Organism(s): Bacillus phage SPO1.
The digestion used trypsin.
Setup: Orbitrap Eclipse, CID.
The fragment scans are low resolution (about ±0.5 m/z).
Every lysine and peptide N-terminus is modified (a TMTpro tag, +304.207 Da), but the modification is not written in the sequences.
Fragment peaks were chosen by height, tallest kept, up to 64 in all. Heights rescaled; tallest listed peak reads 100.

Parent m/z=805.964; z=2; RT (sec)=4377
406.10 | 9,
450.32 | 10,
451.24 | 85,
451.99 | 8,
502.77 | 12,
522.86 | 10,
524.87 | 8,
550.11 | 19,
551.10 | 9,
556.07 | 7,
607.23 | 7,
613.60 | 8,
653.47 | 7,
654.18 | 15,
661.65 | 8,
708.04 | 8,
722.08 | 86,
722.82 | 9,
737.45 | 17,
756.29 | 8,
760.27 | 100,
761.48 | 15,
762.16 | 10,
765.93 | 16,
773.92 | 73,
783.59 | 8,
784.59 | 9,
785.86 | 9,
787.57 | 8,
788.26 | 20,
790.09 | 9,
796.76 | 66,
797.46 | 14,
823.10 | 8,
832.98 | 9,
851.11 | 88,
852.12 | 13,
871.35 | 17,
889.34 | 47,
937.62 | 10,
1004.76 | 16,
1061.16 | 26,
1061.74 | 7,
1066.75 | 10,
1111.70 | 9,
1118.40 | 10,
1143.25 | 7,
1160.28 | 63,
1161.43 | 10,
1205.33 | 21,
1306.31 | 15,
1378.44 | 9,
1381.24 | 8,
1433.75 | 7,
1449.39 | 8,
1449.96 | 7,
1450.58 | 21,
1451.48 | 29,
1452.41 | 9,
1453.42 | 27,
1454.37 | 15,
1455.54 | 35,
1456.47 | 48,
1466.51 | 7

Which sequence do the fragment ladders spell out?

The precursor at m/z 805.964 with charge 2+ has a neutral mass of 1609.913 Da.

y ions in order from the C-terminus, measured from water plus a proton (19.018):
y1 451.24: +432.22 = K(+304.21)
y2 550.11: +98.87 = V
y4 760.27: +210.16 = possibly L/I + P
y5 889.34: +129.07 = E
y7 1118.40: +229.06 = possibly D + N, or Q + T
y8 1205.33: +86.93 = S
From the final y ion to the full peptide (MH+): 405.59 = T with the terminal +304.21

b series, N-terminal residue first, counted from a proton (1.007):
b1 406.10: +405.09 = T with the terminal +304.21
b3 607.23: +201.13 = possibly N + S
b4 722.08: +114.85 = D
b5 851.11: +129.03 = E
b7 1061.16: +210.05 = possibly L/I + P
b8 1160.28: +99.12 = V
Whole peptide (MH+, less water) minus the last b ion: 432.63 = K(+304.21)

b 607.23 plus y 1118.40 differs from the neutral mass plus two protons by 113.70 = N

Together the steps give TSNDE[210.05 Da]VK, with each open stretch written as its mass.

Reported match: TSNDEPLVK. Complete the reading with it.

The gap of 210.05 is PL, calculated 210.137.
Calculated mass 1609.917 Da; observed 1609.913 Da.

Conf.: 0.99
Peak identities: 406.10 -> b(1), 451.24 -> y(1), 502.77 -> y(6)(2+), 550.11 -> y(2), 551.10 -> y(2) 13C, 607.23 -> b(3), 722.08 -> b(4), 760.27 -> y(4), 796.76 -> precursor-H2O(2+), 851.11 -> b(5), 852.12 -> b(5) 13C, 871.35 -> y(5)-H2O, 889.34 -> y(5), 1061.16 -> b(7), 1118.40 -> y(7), 1143.25 -> b(8)-NH3, 1160.28 -> b(8), 1161.43 -> b(8) 13C, 1205.33 -> y(8)